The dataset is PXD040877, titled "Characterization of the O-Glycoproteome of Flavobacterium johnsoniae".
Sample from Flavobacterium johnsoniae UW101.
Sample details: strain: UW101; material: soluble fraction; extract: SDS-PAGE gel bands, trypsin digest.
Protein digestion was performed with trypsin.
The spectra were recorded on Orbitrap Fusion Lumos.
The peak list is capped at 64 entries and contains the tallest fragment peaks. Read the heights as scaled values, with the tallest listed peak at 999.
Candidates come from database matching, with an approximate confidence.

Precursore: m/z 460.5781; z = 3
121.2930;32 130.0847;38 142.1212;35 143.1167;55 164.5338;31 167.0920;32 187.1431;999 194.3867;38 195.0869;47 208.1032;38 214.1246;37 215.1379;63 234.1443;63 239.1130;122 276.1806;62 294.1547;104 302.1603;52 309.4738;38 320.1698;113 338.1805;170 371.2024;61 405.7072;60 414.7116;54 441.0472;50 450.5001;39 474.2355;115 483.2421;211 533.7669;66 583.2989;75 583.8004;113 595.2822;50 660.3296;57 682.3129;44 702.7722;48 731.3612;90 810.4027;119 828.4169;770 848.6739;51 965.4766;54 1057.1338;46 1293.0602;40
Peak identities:
  187.1431 a2
  828.4169 y8
  483.2421 y9(2+)
  338.1805 VTH internal
  239.1130 TH internal
  810.4027 y8-18
  474.2355 y9-18(2+)
  320.1698 VTH-18 internal
  731.3612 y7
  583.2989 y11(2+)
  533.7669 y10(2+)
  215.1379 b2
  234.1443 y2
  371.2024 y3
  405.7072 y8-18(2+)
  660.3296 y6
  965.4766 y9
  414.7116 y8(2+)
  595.2822 PASTTH internal
  130.0847 y1-17
Hits:
1. TIVTHPASTTHSK, probability 0.99
Modifications: none | Calculated mass: 1378.7205 Da | Precursor mass error: -5.8 ppm | Bond coverage: 8 of 12 | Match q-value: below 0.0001 | Organism: Flavobacterium johnsoniae